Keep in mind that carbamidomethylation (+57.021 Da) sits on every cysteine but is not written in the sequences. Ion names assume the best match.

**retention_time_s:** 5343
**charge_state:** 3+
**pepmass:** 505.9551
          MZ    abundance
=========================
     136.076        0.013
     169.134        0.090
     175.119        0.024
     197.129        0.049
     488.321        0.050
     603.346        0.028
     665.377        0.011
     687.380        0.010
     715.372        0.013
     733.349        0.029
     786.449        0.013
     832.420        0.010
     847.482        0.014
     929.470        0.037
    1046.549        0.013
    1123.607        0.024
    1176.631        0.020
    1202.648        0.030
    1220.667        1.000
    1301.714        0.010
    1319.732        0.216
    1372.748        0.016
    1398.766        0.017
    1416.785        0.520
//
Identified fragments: none made
Suggested sequence: not identified

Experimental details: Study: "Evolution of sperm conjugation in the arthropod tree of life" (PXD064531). The sample: organism: Cuerna striata; material: spermatostyles (pooled from several males); extract: SDS-PAGE gel slice, in-gel tryptic digest; fraction: gel slice 3. Protease used: trypsin. Instrument = Orbitrap Fusion Lumos.